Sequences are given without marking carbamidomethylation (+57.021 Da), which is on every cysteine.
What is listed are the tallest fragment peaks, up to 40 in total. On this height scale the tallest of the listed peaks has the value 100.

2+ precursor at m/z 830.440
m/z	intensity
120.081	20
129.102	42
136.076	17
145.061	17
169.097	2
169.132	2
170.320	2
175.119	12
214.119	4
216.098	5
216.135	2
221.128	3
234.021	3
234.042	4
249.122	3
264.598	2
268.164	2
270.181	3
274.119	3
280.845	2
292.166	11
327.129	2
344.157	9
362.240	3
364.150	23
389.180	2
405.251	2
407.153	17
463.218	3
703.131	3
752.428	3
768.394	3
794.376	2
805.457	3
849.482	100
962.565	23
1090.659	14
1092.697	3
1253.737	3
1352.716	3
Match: (carb)-TFDYKIPYTTVLR
Posterior probability: 99%
Elemental formula: C78H118N18O22
Calculated mass: 1658.8668 Da
Explained intensity: 64%
Bond coverage: 7 of 12
Protein: FACT complex subunit SSRP1 (SSRP1, Q08945)
Species: Homo sapiens
Stretches of unproven order: F2-D3, Y8-L12
Assigned peaks:
y1 175.119
y6 752.428
y7 849.482
y8 962.565
y9 1090.659
b1 145.061
b3 407.153
b2-H2O 274.119
b6-NH3 794.376
int. YK 292.166
int. YKI 405.251
int. PYTT 463.218
imm. F 120.081
imm. Y 136.076

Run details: Species: Homo sapiens. The sample: material: lung tissue; clinical group: lung squamous cell carcinoma tumor; method: label-free LC-MS/MS, Q Exactive, basic reversed-phase fractionation; fraction: bRPLC fraction 08. Peptides were produced with trypsin as the protease. Peptide fragmentation: HCD.